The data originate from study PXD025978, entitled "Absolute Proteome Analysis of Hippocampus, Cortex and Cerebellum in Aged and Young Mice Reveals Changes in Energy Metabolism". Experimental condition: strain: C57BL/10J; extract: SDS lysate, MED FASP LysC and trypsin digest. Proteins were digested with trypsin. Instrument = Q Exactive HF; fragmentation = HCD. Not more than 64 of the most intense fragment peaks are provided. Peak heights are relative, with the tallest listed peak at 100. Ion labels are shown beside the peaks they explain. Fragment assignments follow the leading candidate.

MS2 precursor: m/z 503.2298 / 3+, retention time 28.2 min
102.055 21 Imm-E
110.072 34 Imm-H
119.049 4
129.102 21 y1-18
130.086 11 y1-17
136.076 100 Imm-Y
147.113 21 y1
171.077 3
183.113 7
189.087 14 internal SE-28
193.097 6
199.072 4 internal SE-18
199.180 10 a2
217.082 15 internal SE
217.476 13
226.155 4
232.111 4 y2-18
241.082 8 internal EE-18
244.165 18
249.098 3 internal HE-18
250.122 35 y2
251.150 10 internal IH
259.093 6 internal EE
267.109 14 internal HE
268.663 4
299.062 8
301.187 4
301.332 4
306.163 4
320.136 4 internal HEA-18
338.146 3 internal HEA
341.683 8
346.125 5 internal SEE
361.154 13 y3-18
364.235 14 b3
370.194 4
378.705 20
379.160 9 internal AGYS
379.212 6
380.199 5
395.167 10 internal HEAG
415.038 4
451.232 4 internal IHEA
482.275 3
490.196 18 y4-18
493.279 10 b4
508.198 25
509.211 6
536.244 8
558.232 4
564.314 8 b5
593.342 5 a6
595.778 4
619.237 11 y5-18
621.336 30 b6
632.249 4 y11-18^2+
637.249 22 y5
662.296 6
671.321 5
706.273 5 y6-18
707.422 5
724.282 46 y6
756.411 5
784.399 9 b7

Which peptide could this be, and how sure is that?
IIHEAGYSEEECK (confidence 0.99)

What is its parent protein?
Guanine nucleotide-binding protein G(i) subunit alpha-1 (Gnai1, B2RSH2), residues 55 to 67.